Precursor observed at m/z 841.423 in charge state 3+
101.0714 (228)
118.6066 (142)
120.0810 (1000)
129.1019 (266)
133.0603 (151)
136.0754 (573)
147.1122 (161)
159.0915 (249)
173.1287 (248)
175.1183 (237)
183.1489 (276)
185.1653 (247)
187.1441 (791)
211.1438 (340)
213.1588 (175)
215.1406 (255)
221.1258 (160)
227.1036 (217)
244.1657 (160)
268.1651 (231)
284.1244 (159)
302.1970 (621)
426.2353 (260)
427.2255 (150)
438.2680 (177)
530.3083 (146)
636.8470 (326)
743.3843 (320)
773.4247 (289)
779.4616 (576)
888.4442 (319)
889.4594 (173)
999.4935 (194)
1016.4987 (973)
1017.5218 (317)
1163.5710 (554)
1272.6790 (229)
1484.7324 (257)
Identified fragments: 120.0810 is imm(F), 1016.4987 is y11, 187.1441 is a2, 136.0754 is imm(Y), 1163.5710 is y12, 211.1438 is PI internal, 888.4442 is y9, 773.4247 is y8, 183.1489 is PI-CO internal, 215.1406 is b2, 185.1653 is IV-CO internal, 175.1183 is y1, 101.0714 is imm(Q), 999.4935 is y11-NH3, 438.2680 is PIVQ internal, 213.1588 is IV internal, 530.3083 is y5
Call: TIDNDVYPIVQTFGADTAAVQGAR, 0.90
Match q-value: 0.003; Protein: Pyrophosphate--fructose 6-phosphate 1-phosphotransferase (PHATRDRAFT_55126, B7GCG9); Location: 165-188; Organism: Phaeodactylum tricornutum; Order not shown by the fragments: T1-I2, D3-T12, G14-A15, T17-A19, V20-A23

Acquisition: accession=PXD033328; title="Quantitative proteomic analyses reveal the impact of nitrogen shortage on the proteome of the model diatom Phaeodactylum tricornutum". The sample material stems from Phaeodactylum tricornutum. The protease used was trypsin. For these measurements the instrument was Q Exactive HF and fragmentation was done by HCD.